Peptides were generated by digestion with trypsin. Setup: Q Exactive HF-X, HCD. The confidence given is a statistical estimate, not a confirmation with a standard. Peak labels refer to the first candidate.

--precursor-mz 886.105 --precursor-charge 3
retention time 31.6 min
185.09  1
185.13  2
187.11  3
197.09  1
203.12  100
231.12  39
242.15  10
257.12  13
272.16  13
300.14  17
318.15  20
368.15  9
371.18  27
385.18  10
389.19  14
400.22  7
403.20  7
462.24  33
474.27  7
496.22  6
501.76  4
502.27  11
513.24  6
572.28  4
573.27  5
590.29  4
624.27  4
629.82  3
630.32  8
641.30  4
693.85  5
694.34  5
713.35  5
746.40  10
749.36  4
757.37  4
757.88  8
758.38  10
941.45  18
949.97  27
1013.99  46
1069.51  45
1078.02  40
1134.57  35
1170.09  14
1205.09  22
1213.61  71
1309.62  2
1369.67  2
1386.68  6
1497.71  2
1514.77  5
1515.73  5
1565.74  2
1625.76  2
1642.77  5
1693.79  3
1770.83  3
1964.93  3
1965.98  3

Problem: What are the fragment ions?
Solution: 462.24 (y4+), 590.29 (y5+ +Q), 746.40 (y6+ +R), 501.76 (y8++ +QQ), 629.82 (y10++ +QQ), 1386.68 (y11+ +Q), 693.85 (y11++), 1514.77 (y12+ +Q), 757.88 (y12++), 949.97 (y15++ +QQQ), 1013.99 (y16++ +Q), 1078.02 (y17++ +Q), 1134.57 (y18++ +L), 1170.09 (y19++ +A), 1213.61 (y20++ +S), 231.12 (b2+ +MV), 318.15 (b3+ +S), 389.19 (b4+ +A), 502.27 (b5+ +L), 630.32 (b6+ +Q), 758.38 (b7+ +Q), 572.28 (y5-H2O+), 573.27 (y5-NH3+), 1369.67 (y11-NH3+), 1497.71 (y12-NH3+), 749.36 (y12-NH3++), 1625.76 (y13-NH3+), 941.45 (y15-NH3++), 1069.51 (y17-NH3++), 1205.09 (y20-NH3++), 300.14 (b3-H2O+), 371.18 (b4-H2O+), 203.12 (a2+), 474.27 (a5+), 185.09 (int PS), 185.13 (int AL), 187.11 (int VS), 242.15 (int LQ), 257.12 (int QQ), 272.16 (int SAL), 385.18 (int QQQ), 400.22 (int SALQ), 513.24 (int QQQQ)

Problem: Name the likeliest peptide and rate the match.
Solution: MVSALQQQQQQQQQQQRQPSMK (prob. 0.99)

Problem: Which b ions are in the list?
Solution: b2, b3, b4, b5, b6 and b7.

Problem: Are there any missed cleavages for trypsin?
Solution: 1, C-terminal to R17.

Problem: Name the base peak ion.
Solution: Peak at m/z 203.12, assigned a2+: the first 2 residues (MV), charge 1+, minus CO.

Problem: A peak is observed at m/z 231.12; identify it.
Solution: Identity of m/z 231.12: b2+ - the first 2 residues (MV), charge 1+.